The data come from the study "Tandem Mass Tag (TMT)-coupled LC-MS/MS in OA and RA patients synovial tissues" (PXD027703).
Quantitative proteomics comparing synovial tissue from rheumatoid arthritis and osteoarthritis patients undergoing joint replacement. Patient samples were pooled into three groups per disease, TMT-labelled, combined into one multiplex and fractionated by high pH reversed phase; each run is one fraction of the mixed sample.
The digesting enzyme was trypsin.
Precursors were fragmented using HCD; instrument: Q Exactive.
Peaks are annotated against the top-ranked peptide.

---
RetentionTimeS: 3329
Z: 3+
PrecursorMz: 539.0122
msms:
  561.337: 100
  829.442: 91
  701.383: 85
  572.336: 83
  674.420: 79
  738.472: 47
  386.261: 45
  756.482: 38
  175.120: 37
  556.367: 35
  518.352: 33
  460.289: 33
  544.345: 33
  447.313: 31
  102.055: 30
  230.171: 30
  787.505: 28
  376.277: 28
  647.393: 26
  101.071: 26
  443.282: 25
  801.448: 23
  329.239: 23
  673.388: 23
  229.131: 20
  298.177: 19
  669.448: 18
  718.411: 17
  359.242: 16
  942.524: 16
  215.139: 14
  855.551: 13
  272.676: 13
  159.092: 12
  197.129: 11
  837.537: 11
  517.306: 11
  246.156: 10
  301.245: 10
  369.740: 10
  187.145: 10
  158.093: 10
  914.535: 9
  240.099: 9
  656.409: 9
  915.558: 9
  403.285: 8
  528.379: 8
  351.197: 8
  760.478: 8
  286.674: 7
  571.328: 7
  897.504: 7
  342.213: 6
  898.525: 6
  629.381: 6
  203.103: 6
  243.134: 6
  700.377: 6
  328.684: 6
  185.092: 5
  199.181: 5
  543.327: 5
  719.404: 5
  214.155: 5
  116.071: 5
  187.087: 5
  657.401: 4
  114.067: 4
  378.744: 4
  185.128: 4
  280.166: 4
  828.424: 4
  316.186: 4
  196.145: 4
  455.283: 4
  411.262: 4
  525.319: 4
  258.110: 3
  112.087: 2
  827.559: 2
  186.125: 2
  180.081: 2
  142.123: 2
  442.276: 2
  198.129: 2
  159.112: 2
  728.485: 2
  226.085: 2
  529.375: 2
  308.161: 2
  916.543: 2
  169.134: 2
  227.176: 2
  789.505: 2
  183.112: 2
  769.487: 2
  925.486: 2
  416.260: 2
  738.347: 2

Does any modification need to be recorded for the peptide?
Yes, the peptide carries a TMT 6/10/11-plex tag on the N-terminus and a TMT 6/10/11-plex tag on K11.

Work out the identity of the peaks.
y1 +K(+229.16): 376.277
y2 +A: 447.313
y3 +A: 518.352
y4 +E: 647.393
y5 +L: 760.478
b1 +(+229.16)-V: 329.239
b2 +N: 443.282
b3 +L: 556.367
b4 +L: 669.448
b5 +S: 756.482
b6 +V: 855.551
y4-H2O: 629.381
b5-H2O: 738.472
b6-H2O: 837.537
a1: 301.245
a5: 728.485
a6: 827.559
imm E: 102.055
intact tag: 230.171

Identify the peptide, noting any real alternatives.
1. (+229.16)-VNLLSVLEAAK(+229.16) | secure, 99%

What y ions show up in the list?
y1, y2, y3, y4 and y5.

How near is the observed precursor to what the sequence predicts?
Taking 539.0113 as the calculated m/z, the error equals +1.6 ppm.

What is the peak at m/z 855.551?
m/z 855.551 = b6; the first 6 residues (VNLLSV), charge 1+.